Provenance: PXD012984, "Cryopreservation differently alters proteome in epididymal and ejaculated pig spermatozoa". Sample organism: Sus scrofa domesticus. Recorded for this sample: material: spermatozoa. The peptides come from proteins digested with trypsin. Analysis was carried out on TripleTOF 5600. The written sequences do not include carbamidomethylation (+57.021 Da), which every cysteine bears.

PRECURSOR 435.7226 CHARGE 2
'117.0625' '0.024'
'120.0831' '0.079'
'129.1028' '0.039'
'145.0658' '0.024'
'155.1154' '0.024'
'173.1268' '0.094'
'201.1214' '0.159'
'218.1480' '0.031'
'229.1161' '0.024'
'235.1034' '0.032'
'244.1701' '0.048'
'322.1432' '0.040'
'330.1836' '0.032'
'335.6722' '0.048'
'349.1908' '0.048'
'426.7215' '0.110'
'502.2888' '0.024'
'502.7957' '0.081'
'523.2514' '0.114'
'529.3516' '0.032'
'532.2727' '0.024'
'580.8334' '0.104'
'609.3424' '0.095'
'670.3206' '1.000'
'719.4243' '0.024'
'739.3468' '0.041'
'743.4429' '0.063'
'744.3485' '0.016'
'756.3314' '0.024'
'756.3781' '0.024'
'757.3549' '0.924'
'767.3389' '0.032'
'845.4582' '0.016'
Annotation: 218.1480 [y2 +AK] | 349.1908 [y3 +M] | 523.2514 [y5 +SS] | 670.3206 [y6 +F] | 757.3549 [y7 +S] | 201.1214 [b2 +LS] | 129.1028 [y1-18] | 739.3468 [y7-18] | 330.1836 [b3-18] | 173.1268 [a2] | 426.7215 [p-18^2+] | 120.0831 [immonium F]
Putative peptide: LSFSSMAK (0.99)
Molecular formula: C38H63N9O12S; Error: -1.2 ppm; Cleavages seen: 5 of 7; Stretches of unproven order: A7-K8